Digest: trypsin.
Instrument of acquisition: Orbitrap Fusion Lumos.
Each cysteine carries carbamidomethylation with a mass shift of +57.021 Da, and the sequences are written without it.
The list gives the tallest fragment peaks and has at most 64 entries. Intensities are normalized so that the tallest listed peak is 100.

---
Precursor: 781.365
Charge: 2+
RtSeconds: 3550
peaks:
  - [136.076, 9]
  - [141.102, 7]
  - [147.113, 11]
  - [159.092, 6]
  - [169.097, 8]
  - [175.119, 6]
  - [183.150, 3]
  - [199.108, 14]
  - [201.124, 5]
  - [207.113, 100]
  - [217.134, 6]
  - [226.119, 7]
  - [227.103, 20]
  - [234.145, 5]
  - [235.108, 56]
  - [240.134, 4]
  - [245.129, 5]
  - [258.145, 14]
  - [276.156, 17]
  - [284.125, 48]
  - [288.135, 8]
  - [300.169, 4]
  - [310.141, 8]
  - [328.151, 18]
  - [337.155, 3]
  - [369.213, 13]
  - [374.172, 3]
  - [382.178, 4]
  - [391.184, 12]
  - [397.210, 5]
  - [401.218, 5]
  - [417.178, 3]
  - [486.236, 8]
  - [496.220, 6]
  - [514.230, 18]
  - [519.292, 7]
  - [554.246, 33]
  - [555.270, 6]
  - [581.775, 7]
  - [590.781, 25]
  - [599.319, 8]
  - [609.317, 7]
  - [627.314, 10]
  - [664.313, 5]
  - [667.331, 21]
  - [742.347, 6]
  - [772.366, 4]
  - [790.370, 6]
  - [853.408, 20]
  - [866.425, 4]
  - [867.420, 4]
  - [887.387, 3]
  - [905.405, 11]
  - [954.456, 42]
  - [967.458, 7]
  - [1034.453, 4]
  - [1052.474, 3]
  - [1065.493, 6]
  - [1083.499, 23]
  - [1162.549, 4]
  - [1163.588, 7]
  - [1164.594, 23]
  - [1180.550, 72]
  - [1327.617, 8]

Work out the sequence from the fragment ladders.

For precursor m/z 781.365 and charge 2+: neutral mass 1560.715 Da.

With water plus a proton (19.018) as the starting point, the y ladder from the C-terminus reads:
y1 147.113: +128.095 = K
y2 276.156: +129.043 = E
y3 391.184: +115.028 = D
y4 554.246: +163.062 = Y
y5 667.331: +113.085 = L/I
y6 853.408: +186.077 = W
y7 954.456: +101.048 = T
y8 1083.499: +129.043 = E
y9 1180.550: +97.051 = P
y10 1327.617: +147.067 = F
Last y ion to whole peptide (MH+): 234.11 = a gap that fits A + Y, or F + S, or H + P (order open)

b ions, from the N-terminus, starting at a proton (1.007):
b2 235.108: +234.101 = a gap that fits A + Y, or F + S, or H + P (order open)
b3 382.178: +147.070 = F

Putting the steps together: <gap 234.101>FPETWLYDEK. This is not a full sequence. Mass does not tell L from I, so L stands for either.

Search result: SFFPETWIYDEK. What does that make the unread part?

Gap 234.101 -> SF (234.100)
Calculated mass 1560.714 Da; observed 1560.715 Da.

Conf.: almost certain
Peak assignments: 147.113 is y1 +K; 276.156 is y2 +E; 391.184 is y3 +D; 554.246 is y4 +Y; 667.331 is y5 +I; 853.408 is y6 +W; 954.456 is y7 +T; 1083.499 is y8 +E; 1180.550 is y9 +P; 590.781 is y9^2+; 1327.617 is y10 +F; 664.313 is y10^2+; 235.108 is b2 +SF; 382.178 is b3 +F; 258.145 is y2-H2O; 1065.493 is y8-H2O; 1162.549 is y9-H2O; 581.775 is y9-H2O^2+; 207.113 is a2; 772.366 is precursor-H2O^2+; 199.108 is int. PE-CO; 217.134 is int. FP-CO; 227.103 is int. PE; 245.129 is int. FP; 288.135 is int. TW; 300.169 is int. WI; 310.141 is int. PET-H2O; 328.151 is int. PET; 374.172 is int. FPE; 401.218 is int. TWI; 417.178 is int. ETW; 514.230 is int. PETW; 627.314 is int. PETWI; 136.076 is imm(Y); 159.092 is imm(W)